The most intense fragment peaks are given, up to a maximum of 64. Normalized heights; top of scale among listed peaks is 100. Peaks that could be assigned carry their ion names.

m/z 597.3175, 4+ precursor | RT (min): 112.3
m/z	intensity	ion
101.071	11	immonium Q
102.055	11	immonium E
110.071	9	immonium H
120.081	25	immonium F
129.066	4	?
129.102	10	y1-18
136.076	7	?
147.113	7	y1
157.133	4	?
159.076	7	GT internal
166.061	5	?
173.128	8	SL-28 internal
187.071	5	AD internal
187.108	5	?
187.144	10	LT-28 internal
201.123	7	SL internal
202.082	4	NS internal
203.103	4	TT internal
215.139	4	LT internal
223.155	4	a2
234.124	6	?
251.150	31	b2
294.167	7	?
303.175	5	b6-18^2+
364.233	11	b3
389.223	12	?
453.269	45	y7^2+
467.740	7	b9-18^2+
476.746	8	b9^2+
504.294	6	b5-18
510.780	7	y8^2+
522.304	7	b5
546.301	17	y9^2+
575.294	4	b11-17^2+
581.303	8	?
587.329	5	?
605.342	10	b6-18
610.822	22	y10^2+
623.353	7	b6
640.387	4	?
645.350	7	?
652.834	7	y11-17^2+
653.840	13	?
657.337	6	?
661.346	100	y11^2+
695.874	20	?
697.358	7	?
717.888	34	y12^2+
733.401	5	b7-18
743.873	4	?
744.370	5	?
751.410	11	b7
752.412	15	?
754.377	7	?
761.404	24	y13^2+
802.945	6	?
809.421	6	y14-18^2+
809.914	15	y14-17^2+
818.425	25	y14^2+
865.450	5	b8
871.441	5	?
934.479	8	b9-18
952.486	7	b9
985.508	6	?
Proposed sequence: LHLGTTQNSLTEADFRELGRK, confident
Mods: none
Theoretical neutral mass: 2385.2401 Da
Precursor mass error: +0.3 ppm
Explained intensity: 77%
Bonds covered: 13 of 20
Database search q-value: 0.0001
Source protein: Vacuolar protein sorting-associated protein 4B (VPS4B, O75351)
Protein positions: 312-332
Taxon: Homo sapiens
Measured neutral mass: 2385.241 Da

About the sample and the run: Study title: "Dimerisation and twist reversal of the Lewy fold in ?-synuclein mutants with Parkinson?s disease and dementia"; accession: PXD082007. Source organism: Homo sapiens. The sample: material: brain; extract: sarkosyl-insoluble fraction; method: label-free LC-MS/MS, Q Exactive Plus. Protease used: trypsin. Fragmented using HCD.